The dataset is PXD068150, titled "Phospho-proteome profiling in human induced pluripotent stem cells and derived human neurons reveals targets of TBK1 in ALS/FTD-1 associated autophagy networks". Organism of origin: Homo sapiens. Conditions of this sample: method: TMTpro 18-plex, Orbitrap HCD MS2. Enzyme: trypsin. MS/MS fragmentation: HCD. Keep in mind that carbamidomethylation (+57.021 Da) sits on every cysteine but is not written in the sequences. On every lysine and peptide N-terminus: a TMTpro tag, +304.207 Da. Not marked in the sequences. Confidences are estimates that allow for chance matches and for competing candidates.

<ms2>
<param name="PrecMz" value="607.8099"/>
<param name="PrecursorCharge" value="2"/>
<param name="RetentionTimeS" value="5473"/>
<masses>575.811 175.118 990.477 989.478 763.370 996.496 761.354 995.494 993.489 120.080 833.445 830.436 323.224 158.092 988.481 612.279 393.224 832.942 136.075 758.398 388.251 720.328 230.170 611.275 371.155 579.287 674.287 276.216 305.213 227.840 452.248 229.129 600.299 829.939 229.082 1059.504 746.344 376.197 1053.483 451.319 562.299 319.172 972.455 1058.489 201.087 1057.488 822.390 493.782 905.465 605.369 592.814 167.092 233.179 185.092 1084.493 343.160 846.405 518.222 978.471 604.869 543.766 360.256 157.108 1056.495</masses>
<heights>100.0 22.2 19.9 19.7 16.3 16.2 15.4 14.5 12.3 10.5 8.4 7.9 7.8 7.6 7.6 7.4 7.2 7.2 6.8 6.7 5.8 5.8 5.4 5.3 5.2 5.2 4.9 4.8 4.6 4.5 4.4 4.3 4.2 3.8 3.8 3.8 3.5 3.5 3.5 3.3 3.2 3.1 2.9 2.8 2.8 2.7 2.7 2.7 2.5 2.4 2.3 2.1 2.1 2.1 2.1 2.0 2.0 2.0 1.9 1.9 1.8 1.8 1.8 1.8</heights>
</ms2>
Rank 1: M[Oxidation]PSGEFAR
P(correct): 98%
PTMs: oxidation on M1
Formula: C46[13C]7H84N12[15N]2O16S
Calculated monoisotopic mass: 1213.6086 Da
Share of listed intensity explained: 44%
Species: Homo sapiens
Observed mass: 1213.605 Da
Fragment matches: parent-CH4SO 2+ 575.811; y1 175.118; y7 763.370; Imm-F 120.080; y1-NH3 158.092; y3 393.224; b5-CH4SO 758.398; y5 579.287; tag ion 305.213; b1 452.248; y2-NH3 229.129; y7-NH3 746.344; y3-NH3 376.197; b5 822.390; b6-CH4SO 905.465; y1-H2O 157.108